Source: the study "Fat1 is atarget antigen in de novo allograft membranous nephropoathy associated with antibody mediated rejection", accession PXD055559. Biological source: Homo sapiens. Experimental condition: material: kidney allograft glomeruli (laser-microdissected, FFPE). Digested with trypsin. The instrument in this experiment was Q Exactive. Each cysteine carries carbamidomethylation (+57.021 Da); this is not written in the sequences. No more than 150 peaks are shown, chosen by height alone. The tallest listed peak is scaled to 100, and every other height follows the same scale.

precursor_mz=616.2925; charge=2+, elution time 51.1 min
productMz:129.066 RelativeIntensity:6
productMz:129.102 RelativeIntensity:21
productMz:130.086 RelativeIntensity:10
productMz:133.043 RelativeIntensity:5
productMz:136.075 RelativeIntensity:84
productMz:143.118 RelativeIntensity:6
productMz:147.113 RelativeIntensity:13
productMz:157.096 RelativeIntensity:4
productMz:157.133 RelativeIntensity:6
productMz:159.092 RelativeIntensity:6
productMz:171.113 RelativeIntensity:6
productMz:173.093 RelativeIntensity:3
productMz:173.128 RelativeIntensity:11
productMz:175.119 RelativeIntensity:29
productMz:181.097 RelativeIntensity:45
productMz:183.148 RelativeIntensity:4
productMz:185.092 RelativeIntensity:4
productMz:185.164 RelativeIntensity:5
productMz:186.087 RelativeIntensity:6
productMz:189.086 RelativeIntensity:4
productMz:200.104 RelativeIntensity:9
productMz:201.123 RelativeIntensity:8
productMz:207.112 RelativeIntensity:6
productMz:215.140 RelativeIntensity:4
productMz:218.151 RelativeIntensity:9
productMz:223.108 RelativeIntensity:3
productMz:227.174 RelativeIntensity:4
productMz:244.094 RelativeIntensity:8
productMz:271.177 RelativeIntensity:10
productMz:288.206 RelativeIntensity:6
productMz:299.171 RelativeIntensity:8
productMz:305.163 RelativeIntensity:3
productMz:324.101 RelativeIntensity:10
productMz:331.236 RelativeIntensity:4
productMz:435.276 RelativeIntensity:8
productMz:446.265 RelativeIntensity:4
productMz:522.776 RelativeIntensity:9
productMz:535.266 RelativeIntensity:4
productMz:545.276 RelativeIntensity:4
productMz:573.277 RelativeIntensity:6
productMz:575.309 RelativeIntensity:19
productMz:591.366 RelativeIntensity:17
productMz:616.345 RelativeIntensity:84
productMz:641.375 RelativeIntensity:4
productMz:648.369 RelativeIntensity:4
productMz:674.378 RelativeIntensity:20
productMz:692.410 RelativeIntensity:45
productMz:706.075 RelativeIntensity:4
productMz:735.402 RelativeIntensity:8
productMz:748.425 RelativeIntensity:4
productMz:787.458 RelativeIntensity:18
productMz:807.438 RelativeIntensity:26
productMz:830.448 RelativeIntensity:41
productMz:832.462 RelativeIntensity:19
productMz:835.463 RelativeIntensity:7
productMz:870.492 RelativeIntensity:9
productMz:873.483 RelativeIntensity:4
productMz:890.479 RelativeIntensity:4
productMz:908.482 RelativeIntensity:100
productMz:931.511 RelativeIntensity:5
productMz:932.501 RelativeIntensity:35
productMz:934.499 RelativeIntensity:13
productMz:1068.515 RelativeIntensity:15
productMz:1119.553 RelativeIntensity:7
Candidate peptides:
- YCTDTGVLFR: near certain, 99%
Elemental formula: C54H82N14O17S; Monoisotopic mass: 1230.5703 Da; Intensity explained: 40%; Backbone bonds with an ion: 7 of 9; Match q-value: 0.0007; Organism: Homo sapiens; Observed mass: 1230.570 Da; Residues the ladder does not order: G6-V7, L8-F9
Marked peaks:
129.102  internal-GV-28
133.043  imm(C(cam))
136.075  imm(Y)
157.096  internal-GV
175.119  y1
305.163  y2-17
324.101  b2
435.276  y3
591.366  y5
692.410  y6
807.438  y7
890.479  y8-18
908.482  y8
1068.515  y9
Apparently also in the isolation window: LGQM[+15.9949]LVEDIAK, 2+, precursor 616.83. Ions: y1 147.113, b2 171.113, y2 218.151, b3 299.171, y3 331.236, y4 446.265, y6 674.378, y7 787.458, y8 934.499